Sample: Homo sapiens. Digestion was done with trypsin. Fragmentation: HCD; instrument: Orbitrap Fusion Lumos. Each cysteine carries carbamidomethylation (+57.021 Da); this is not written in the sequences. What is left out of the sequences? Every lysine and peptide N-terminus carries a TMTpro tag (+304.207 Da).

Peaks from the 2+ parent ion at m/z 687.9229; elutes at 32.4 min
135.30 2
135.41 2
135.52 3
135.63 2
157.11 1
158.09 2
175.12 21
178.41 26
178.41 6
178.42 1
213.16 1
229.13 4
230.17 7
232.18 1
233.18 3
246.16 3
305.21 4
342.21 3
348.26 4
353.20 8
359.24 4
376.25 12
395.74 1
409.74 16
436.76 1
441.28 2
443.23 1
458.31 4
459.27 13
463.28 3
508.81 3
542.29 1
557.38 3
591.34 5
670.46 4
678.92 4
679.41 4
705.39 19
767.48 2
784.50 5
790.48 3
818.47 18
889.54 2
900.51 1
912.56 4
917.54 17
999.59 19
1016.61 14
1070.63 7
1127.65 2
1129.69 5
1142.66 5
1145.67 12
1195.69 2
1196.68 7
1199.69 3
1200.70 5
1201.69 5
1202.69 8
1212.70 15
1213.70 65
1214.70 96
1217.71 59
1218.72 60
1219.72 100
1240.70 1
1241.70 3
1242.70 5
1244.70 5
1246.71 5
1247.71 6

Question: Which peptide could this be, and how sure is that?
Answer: ASQNLVVLAR (prob. 99%)

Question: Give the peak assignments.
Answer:
y_1	175.12
y_2	246.16
y_3	359.24
y_4	458.31
y_5	557.38
y_6	670.46
y_7	784.50
y_8	912.56
y_9	999.59
b_1	376.25
b_2	463.28
b_3	591.34
b_4	705.39
b_5	818.47
b_6	917.54
b_7	1016.61
b_8	1129.69
y_1-H2O	157.11
y_1-NH3	158.09
y_2-NH3	229.13
y_3-NH3	342.21
y_4-NH3	441.28
y_7-NH3	767.48
b_6-NH3	900.51
a_1	348.26
a_5	790.48
a_6	889.54
p-H2O++	678.92
p-NH3++	679.41
int. SQNL	443.23
cleaved tag	305.21

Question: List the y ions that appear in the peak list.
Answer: y1, y2, y3, y4, y5, y6, y7, y8 and y9.

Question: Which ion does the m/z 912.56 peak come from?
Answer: Identity of m/z 912.56: y_8 - the last 8 residues (QNLVVLAR), charge 1+.